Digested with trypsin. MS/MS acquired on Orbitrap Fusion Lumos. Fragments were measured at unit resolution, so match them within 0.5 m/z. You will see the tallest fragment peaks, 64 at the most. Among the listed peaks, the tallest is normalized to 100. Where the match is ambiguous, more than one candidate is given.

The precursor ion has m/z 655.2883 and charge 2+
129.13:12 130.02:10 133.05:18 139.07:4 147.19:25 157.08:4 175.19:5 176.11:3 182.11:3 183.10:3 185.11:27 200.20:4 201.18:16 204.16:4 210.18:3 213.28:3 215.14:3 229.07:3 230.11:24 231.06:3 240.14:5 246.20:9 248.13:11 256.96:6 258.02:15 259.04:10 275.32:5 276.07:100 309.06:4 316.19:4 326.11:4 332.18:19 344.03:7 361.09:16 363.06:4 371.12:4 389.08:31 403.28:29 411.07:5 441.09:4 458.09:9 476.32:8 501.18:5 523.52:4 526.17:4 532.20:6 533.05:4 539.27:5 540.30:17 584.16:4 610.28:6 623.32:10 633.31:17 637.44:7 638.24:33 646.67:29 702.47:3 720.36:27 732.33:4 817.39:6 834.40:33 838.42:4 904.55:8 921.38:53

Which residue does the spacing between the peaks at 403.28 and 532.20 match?
The distance between the peaks is 128.92, which fits the residue mass of glutamate (E), 129.04.

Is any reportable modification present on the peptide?
Yes, it bears carbamidomethylation on C1.

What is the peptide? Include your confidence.
C[Carbamidomethyl]DISNSTEAGQK (99%)

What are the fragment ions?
{"276.07": "b(2)", "921.38": "y(9)", "834.40": "y(8)", "389.08": "b(3)", "403.28": "y(4)", "720.36": "y(7)", "147.19": "y(1)", "332.18": "y(3)", "133.05": "a(1)", "633.31": "y(6)", "361.09": "a(3)", "258.02": "b(2)-H2O", "129.13": "y(1)-H2O", "248.13": "a(2)", "458.09": "b(4)-H2O", "476.32": "b(4)", "817.39": "y(8)-NH3", "532.20": "y(5)", "275.32": "y(2)", "371.12": "b(3)-H2O"}